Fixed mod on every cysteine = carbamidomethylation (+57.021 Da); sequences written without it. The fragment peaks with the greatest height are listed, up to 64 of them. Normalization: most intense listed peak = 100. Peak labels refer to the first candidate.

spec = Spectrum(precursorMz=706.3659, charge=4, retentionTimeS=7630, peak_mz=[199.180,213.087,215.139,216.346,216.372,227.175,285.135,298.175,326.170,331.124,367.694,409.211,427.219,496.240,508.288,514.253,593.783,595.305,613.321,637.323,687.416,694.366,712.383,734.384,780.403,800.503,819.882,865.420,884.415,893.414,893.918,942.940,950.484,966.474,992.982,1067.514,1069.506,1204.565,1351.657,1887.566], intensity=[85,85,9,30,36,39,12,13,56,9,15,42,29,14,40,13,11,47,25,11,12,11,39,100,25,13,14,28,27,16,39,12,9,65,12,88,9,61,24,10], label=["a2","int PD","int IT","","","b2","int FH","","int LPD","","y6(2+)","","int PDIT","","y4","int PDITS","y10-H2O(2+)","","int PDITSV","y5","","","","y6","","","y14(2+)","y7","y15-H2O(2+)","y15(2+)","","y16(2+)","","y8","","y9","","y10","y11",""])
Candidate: ILPDITSVVVFDTAFHTTMPEVAYR 99%
Modifications: none
Molecular formula: C130H200N30O38S
Precursor error: -0.6 ppm
Share of listed intensity explained: 70%
Backbone bonds with an ion: 12 of 24
Protein match: Acetate kinase (ackA, Q8DS57)
Position in protein: 136-160
Organism: Streptococcus mutans
Residues whose order the peaks leave open: P3-V9, D12-A14, V22-R25

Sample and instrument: The sample was sourced from Streptococcus mutans serotype C. Experimental condition: material: cytoplasmic membrane; medium: Terleckyj defined medium; genotype: sfp deletion. The digesting enzyme was trypsin. For these measurements the instrument was Q Exactive HF.